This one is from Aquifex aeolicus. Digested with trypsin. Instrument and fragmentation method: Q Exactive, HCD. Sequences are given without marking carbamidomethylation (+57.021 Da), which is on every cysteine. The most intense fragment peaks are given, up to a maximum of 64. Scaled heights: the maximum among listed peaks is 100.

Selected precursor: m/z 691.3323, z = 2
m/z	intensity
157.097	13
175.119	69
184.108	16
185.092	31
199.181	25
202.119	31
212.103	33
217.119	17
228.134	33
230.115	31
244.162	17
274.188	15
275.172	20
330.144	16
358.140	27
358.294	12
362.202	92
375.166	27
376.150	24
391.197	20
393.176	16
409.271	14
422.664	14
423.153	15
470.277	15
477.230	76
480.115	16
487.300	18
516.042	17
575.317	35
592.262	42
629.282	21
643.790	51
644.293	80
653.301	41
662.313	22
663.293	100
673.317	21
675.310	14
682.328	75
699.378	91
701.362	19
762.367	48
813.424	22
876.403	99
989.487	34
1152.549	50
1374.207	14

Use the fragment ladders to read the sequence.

Precursor (2+) at m/z 691.3323: neutral mass 1380.650 Da.

y-ion ladder, read starting at the C-terminus, from H2O plus a proton (19.018):
y? 275.172: +256.154 = perhaps K + Q (order unknown)
y? 362.202: +87.030 = S
y? 477.230: +115.028 = a gap consistent with D
y? 592.262: +115.032 = D
y? 663.293: +71.031 = A
y? 762.367: +99.074 = V
y? 876.403: +114.036 = N
y? 989.487: +113.084 = L/I
y? 1152.549: +163.062 = Y
From the end of the y ladder to the whole peptide (MH+): 229.11 = perhaps Q + T (order unknown)

b series read N-terminus first; origin at a proton (1.007):
b2 230.115: +229.108 = perhaps Q + T (order unknown)
b3 393.176: +163.061 = Y

These steps get as far as (229.108 Da)YLNVAD(115.028 Da)S(256.154 Da), leaving the gaps open. Any L could be I.

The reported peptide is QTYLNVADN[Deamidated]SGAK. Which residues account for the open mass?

Gap 229.108 -> QT (229.106)
Gap 115.028 -> N[Deamidated] (115.027)
Gap 256.154 -> GAK (256.154)
Calculated mass 1380.652 Da; observed 1380.650 Da.

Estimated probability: 99%
Peaks accounted for: 202.119 [a2], 212.103 [b2-H2O], 228.134 [int(LN)], 230.115 [b2], 275.172 [y3], 362.202 [y4], 375.166 [b3-H2O], 376.150 [b3-NH3], 391.197 [int(YLN)], 393.176 [b3], 477.230 [y5], 592.262 [y6], 663.293 [y7], 682.328 [precursor-H2O++], 701.362 [b6-H2O], 762.367 [y8], 876.403 [y9], 989.487 [y10], 1152.549 [y11]